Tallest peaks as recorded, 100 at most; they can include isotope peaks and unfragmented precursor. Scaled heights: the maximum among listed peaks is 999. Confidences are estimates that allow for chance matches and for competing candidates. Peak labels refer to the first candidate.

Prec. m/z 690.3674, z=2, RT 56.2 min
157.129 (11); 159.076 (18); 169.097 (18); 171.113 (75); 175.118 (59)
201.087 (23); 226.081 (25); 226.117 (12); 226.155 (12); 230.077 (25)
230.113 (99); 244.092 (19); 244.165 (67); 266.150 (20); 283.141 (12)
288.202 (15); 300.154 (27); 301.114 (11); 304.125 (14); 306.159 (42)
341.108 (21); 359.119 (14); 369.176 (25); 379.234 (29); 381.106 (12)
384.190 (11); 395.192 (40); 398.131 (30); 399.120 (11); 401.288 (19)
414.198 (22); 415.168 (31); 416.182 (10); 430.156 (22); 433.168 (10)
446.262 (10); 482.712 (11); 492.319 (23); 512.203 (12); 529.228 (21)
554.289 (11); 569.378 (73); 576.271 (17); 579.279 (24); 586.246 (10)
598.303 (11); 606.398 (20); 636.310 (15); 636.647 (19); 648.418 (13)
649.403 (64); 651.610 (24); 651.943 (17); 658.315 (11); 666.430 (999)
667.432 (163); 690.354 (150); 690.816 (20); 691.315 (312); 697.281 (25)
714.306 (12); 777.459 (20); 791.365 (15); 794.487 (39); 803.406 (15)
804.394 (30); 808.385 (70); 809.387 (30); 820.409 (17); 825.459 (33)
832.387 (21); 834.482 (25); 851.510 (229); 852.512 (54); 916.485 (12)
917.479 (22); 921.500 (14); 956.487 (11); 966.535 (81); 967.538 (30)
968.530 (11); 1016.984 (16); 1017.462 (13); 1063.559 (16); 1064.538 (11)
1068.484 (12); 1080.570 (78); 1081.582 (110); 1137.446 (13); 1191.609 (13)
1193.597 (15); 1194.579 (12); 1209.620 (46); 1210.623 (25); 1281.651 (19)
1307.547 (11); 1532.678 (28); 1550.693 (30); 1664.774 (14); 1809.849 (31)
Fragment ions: 666.430 = y6+, 851.510 = y8+, 667.432 = y6+ 13C, 966.535 = y9+, 1080.570 = y10+, 171.113 = b2+, 569.378 = y5+, 649.403 = y6-NH3+, 175.118 = y1+, 852.512 = y8+ 13C, 1209.620 = y11+, 794.487 = y7+, 967.538 = y9+ 13C, 379.234 = internal PPAL, 300.154 = b3+, 226.081 = internal EN-H2O, 834.482 = y8-NH3+, 230.077 = internal ND, 697.281 = b7-NH3+, 1210.623 = y11+ 13C, 492.319 = internal PPALI, 201.087 = internal AE, 430.156 = internal AEND, 414.198 = b4+, 529.228 = b5+, 341.108 = internal END-H2O, 777.459 = y7-NH3+, 266.150 = internal PPA, 244.092 = internal EN, 401.288 = y3+, 169.097 = internal PA, 1063.559 = y10-NH3+, 288.202 = y2+, 359.119 = internal END, 1191.609 = y11-H2O+, 283.141 = internal GQP, 714.306 = b7+, 512.203 = b5-NH3+, 226.117 = internal QP, 301.114 = internal DGQ, 586.246 = b6+
Best match: VAENDGQPPALIR (confident, 99%)
Mods: none
Calculated mass: 1378.7205 Da
Precursor error: -0.2 ppm
Share of listed intensity explained: 59%
Cleavages seen: 10 of 12
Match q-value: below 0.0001
Protein: NADH dehydrogenase [ubiquinone] 1 beta subcomplex subunit 10 (g.16703, A0A1B6FQ70)
Position in protein: 2-14
Order not shown by the fragments: V1-A2, P9-A10

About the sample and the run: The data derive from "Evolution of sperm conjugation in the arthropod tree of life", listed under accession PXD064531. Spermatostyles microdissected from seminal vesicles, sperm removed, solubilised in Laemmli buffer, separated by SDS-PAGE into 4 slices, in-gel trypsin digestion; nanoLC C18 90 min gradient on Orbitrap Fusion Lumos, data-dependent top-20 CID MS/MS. Sample conditions: organism: Cuerna striata; material: spermatostyles (pooled from several males); extract: SDS-PAGE gel slice, in-gel tryptic digest; fraction: gel slice 2. The protein sample was treated with trypsin for digestion. Acquired on Orbitrap Fusion Lumos.